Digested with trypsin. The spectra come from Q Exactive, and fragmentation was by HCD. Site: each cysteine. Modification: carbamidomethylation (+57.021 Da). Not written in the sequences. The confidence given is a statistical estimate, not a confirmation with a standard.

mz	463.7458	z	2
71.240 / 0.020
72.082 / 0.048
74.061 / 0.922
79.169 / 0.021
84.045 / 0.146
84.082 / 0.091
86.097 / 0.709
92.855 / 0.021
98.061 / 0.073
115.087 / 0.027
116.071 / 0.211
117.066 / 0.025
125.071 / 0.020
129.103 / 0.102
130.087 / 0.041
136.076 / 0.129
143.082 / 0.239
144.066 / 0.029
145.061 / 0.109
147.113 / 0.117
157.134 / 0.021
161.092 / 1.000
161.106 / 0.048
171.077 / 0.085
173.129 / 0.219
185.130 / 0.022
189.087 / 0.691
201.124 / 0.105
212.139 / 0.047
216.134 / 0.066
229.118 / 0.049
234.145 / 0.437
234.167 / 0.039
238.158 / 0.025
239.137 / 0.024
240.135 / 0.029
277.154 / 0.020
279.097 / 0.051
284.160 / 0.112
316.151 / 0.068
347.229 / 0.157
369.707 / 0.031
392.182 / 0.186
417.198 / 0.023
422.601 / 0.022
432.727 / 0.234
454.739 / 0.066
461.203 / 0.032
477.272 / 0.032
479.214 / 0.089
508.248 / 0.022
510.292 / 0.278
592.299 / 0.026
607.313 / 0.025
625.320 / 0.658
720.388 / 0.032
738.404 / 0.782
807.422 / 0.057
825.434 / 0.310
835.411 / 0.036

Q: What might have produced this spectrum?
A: TSLDYLSK [99%]

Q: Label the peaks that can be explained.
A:
- 74.061: a1
- 84.082: imm. K-NH3
- 86.097: imm. L/I
- 129.103: y1-H2O
- 130.087: y1-NH3
- 136.076: imm. Y
- 147.113: y1
- 161.092: a2
- 171.077: b2-H2O
- 173.129: int(SL-CO)
- 189.087: b2
- 201.124: int(SL)
- 216.134: y2-H2O
- 229.118: int(LD)
- 234.145: y2
- 277.154: int(YL)
- 279.097: int(DY)
- 284.160: b3-H2O
- 316.151: int(SLD)
- 347.229: y3
- 369.707: y6 2+
- 392.182: int(LDY)
- 417.198: b4
- 454.739: parent-H2O 2+
- 479.214: int(SLDY)
- 510.292: y4
- 607.313: y5-H2O
- 625.320: y5
- 720.388: y6-H2O
- 738.404: y6
- 807.422: y7-H2O
- 825.434: y7

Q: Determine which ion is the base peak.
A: The m/z 161.092 peak is a2, meaning the first 2 residues (TS), charge 1+, minus CO.

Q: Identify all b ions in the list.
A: b2 and b4.

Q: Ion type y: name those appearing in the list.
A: y1, y2, y3, y4, y5, y6 and y7.